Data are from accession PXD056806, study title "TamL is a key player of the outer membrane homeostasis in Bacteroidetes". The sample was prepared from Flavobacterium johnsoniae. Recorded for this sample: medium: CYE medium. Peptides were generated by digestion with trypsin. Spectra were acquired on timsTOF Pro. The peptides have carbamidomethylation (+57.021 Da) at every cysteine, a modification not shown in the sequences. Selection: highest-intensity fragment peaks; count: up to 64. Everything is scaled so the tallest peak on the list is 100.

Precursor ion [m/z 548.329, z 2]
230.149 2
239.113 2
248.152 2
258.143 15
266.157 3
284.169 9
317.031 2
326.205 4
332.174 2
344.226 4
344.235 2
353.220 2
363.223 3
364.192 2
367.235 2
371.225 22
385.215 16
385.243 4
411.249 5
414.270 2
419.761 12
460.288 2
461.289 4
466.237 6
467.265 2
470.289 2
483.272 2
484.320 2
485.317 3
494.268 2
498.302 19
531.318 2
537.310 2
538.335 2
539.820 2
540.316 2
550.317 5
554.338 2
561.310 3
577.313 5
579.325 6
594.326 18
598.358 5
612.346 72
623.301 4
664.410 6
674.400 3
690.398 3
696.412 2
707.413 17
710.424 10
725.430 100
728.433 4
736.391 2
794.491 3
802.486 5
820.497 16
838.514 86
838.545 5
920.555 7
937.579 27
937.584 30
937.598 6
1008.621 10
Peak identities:
* 284.17 = y2 +HK
* 385.22 = y3 +T
* 498.30 = y4 +L
* 612.35 = y5 +N
* 725.43 = y6 +L
* 363.22 = y6 2+
* 838.51 = y7 +L
* 419.76 = y7 2+
* 937.58 = y8 +V
* 1008.62 = y9 +A
* 258.14 = b3 +SAV
* 371.23 = b4 +L
* 484.32 = b5 +L
* 598.36 = b6 +N
* 594.33 = y5-H2O
* 707.41 = y6-H2O
* 820.50 = y7-H2O
* 411.25 = y7-NH3 2+
* 920.56 = y8-NH3
* 460.29 = y8-H2O 2+
* 353.22 = b4-H2O
* 794.49 = b8-H2O
* 230.15 = a3
* 539.82 = precursor-NH3 2+
* 239.11 = internal-TH
* 466.24 = internal-NLTH
* 540.32 = precursor-NH3 2+ M+1
Assignment: SAVLLNLTHK
Chance of being right: 0.99
Molecular formula: C49H86N14O14
Calculated monoisotopic mass: 1094.6448 Da
Explained intensity: 77%
Measured neutral mass: 1094.643 Da
Order taken from the database: H9-K10